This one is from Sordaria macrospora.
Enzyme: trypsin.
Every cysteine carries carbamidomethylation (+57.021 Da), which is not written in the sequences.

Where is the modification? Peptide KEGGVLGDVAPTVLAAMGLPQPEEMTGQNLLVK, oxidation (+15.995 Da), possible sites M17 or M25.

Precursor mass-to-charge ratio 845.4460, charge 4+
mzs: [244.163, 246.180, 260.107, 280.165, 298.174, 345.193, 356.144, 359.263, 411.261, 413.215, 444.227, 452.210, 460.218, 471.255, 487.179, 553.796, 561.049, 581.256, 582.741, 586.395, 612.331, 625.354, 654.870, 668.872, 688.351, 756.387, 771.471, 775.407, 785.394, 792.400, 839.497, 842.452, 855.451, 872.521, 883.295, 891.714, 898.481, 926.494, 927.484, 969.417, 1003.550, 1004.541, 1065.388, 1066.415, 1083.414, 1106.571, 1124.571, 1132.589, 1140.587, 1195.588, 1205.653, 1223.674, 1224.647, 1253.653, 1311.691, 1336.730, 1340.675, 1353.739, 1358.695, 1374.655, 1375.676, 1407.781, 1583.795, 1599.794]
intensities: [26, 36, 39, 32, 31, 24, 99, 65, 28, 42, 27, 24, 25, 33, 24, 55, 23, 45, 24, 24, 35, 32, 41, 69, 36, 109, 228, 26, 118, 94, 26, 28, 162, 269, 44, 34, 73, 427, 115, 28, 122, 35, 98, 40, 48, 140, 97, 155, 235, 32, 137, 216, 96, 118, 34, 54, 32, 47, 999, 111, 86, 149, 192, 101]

Localization to M17 is in line with y10 at 1132.589, y12 at 1358.695 and y14 at 1583.795; localization to M25 is not. M17 carries the modification: KEGGVLGDVAPTVLAAM[Oxidation]GLPQPEEMTGQNLLVK.

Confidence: confident
Peak labels: {"1358.695": "y12", "926.494": "b10", "872.521": "y8", "771.471": "y7", "1223.674": "b13", "1583.795": "y14", "855.451": "b9", "1132.589": "y10", "1407.781": "b15", "1106.571": "b12-H2O", "1205.653": "b13-H2O", "1003.550": "y9", "1253.653": "y24-H2O(2+)", "756.387": "b8", "356.144": "internal-PEE", "792.400": "y14(2+)", "898.481": "b19(2+)", "668.872": "b14(2+)", "359.263": "y3", "553.796": "b12-H2O(2+)", "1336.730": "b14", "581.256": "internal-PQPEE", "246.180": "y2", "612.331": "b13(2+)", "471.255": "b5", "280.165": "internal-PTV-H2O", "1340.675": "y12-H2O", "298.174": "internal-PTV", "411.261": "internal-PTVL", "452.210": "internal-PQPE", "586.395": "y5"}
Further peaks fit a co-eluting peptide: M[Oxidation]PCAEDYLSVVLNQLCVLHEK, charge 3, m/z 845.40; its peaks: y3 413.215, y6 785.394, b7 883.295, b9 1083.414